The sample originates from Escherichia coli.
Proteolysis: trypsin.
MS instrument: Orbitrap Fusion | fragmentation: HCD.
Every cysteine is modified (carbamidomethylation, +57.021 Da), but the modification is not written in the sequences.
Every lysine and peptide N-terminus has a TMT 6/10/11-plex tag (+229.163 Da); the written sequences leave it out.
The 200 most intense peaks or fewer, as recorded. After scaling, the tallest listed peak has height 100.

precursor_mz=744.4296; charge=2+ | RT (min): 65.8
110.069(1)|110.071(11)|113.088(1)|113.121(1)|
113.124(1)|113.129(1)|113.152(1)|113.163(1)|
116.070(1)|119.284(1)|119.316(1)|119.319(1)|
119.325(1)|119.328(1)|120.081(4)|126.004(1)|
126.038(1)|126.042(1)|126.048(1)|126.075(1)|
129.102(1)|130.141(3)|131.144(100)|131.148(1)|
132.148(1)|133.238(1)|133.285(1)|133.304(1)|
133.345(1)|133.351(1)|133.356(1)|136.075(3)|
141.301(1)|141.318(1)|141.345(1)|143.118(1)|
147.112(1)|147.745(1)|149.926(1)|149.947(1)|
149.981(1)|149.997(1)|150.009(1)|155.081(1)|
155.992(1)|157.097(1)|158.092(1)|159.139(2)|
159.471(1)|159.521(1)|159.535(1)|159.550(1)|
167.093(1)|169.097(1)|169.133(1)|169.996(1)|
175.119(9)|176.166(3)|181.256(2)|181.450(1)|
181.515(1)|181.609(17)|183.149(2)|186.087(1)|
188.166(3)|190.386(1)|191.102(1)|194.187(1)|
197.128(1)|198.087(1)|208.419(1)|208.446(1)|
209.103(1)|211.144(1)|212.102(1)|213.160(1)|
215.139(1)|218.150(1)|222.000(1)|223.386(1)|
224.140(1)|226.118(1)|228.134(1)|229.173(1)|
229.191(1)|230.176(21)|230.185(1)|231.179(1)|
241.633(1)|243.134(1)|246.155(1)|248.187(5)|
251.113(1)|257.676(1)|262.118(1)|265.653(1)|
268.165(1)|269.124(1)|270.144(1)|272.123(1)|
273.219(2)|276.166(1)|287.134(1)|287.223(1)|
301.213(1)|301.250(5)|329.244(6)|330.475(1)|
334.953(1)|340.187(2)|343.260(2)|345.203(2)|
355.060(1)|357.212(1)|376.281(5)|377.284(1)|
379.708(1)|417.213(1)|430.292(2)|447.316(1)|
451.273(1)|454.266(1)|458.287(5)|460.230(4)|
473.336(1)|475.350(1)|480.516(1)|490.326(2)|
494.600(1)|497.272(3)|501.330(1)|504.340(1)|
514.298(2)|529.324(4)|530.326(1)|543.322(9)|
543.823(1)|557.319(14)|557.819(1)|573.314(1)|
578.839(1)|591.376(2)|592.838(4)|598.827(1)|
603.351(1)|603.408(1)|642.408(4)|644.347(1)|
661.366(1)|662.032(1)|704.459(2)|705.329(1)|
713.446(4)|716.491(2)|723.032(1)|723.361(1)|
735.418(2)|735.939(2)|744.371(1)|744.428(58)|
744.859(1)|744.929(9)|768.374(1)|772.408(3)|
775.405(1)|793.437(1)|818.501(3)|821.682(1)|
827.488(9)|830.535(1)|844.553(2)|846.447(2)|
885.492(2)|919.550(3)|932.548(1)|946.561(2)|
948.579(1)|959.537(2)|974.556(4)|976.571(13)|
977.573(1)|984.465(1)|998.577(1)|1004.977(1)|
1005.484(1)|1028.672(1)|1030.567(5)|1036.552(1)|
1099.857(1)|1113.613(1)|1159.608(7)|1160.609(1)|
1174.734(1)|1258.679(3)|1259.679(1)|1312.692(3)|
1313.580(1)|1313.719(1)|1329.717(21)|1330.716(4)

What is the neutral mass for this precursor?
The expression (m/z − 1.00728) × 2 evaluates to 1486.845 Da.

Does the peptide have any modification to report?
None to report.

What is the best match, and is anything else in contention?
VEALANFPIER
Est. probability: 99%

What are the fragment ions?
175.119 is y1, 514.298 is y4, 661.366 is y5, 775.405 is y6, 846.447 is y7, 959.537 is y8, 1030.567 is y9, 1159.608 is y10, 329.244 is b1, 458.287 is b2, 529.324 is b3, 642.408 is b4, 713.446 is b5, 827.488 is b6, 974.556 is b7, 1313.719 is b10, 158.092 is y1-NH3, 287.134 is y2-NH3, 497.272 is y4-NH3, 644.347 is y5-NH3, 301.250 is a1, 430.292 is a2, 501.330 is a3, 946.561 is a7, 735.418 is precursor-H2O++, 744.428 is precursor++, 340.187 is internal PIE, 120.081 is imm(F), 130.141 is reporter, 131.144 is reporter, 131.148 is reporter, 132.148 is reporter isotope, 530.326 is b3 isotope, 744.929 is precursor++ isotope, 1160.609 is y10 isotope

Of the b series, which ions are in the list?
b1, b2, b3, b4, b5, b6, b7 and b10.